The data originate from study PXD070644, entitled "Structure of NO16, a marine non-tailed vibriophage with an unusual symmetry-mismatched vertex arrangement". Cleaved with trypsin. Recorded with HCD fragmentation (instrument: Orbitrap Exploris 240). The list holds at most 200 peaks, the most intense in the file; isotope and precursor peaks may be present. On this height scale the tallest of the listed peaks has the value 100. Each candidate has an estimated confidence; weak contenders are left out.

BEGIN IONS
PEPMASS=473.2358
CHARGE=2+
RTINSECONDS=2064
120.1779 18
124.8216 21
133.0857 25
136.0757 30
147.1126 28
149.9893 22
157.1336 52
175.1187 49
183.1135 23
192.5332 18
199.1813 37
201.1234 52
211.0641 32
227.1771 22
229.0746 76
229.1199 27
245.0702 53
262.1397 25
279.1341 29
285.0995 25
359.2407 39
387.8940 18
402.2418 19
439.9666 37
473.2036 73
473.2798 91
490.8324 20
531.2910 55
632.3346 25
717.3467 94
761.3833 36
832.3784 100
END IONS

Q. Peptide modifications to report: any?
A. None to report.

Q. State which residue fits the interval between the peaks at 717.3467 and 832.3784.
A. Taking the difference yields 115.0317, in agreement with aspartate (D), residue mass 115.0269.

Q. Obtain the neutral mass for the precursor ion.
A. In daltons, 944.457, from (m/z − 1.00728) × 2.

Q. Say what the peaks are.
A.
* 175.1187 = y1
* 201.1234 = a2
* 229.1199 = b2
* 359.2407 = y3
* 531.2910 = y5
* 717.3467 = y7
* 832.3784 = y8

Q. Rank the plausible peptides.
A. LDGEGDIAR
Confidence: very strong, 98%

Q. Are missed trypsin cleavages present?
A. No missed cleavages.

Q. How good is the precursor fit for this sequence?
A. Computed m/z 473.2354, giving +0.8 ppm error.

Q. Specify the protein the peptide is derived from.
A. DUF87 domain-containing protein (EAY07_15860, A0AAW4AK00, Vibrio anguillarum), residues 162 to 170.

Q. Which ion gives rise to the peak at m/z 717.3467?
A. The peak at m/z 717.3467 comes from y7, that is, the last 7 residues (GEGDIAR), charge 1+.